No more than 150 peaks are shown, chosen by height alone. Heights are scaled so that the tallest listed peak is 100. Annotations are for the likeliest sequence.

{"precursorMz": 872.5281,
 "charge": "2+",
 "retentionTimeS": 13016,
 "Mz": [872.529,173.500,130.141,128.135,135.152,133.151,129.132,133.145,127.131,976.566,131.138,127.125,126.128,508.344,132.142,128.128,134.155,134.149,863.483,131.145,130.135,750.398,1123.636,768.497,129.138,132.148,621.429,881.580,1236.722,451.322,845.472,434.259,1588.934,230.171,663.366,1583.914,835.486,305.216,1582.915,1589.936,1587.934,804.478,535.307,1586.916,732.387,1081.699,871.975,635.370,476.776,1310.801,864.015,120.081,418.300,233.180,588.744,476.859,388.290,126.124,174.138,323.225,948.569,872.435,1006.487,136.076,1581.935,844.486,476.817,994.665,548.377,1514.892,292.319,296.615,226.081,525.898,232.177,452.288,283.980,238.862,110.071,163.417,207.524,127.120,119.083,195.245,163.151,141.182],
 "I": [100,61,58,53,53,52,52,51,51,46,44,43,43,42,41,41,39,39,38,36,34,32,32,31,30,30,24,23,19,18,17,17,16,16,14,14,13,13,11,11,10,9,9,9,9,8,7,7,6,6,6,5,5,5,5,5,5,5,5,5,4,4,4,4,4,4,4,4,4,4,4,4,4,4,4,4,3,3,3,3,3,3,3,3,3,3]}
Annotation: precursor 2+ = 872.529, tag reporter = 130.141, tag reporter = 128.135, tag reporter = 135.152, tag reporter = 133.151, tag reporter = 129.132, tag reporter = 133.145, tag reporter = 127.131, b7 = 976.566, tag reporter = 131.138, tag reporter = 127.125, tag reporter = 126.128, y2 = 508.344, tag reporter = 132.142, tag reporter = 128.128, tag reporter = 134.155, tag reporter = 134.149, b6 = 863.483, tag reporter = 131.145, tag reporter = 130.135, b5 = 750.398, b8 = 1123.636, y4 = 768.497, tag reporter = 129.138, tag reporter = 132.148, y3 = 621.429, y5 = 881.580, b9 = 1236.722, y1 = 451.322, b6-H2O = 845.472, a6 = 835.486, tag ion = 305.216, b5-H2O = 732.387, precursor-NH3 2+ = 864.015, immonium F = 120.081, tag reporter = 126.124, a7 = 948.569, y6 = 994.665, tag reporter = 127.120
Candidate: (+304.21)-TDTGALLFIGK(+304.21)
ID confidence: very high, 99%
Modifications: a TMTpro tag on the N-terminus and a TMTpro tag on K11; Formula: C68[13C]14H136N14[15N]4O22; Precursor error: -0.6 ppm; Backbone bonds with an ion: 6 of 10; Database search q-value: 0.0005; Protein match: Pigment epithelium-derived factor (SERPINF1, Q95121); Species: Bos taurus; Stretches of unproven order: T1-A5

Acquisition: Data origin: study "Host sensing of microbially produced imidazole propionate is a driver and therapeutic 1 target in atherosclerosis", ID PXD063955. Species of origin: Mus musculus. The study tests whether the microbial metabolite imidazole propionate (ImP) drives atherosclerosis through the imidazoline-1 receptor in myeloid cells. Mouse bone marrow-derived macrophages and embryonic fibroblasts were treated in vitro with or without ImP (10 µM), with or without the receptor antagonist AGN192403, for 3 h, then analysed by proteomics and phosphoproteomics. The protein sample was treated with trypsin for digestion. Data were collected with HCD fragmentation on Orbitrap Fusion.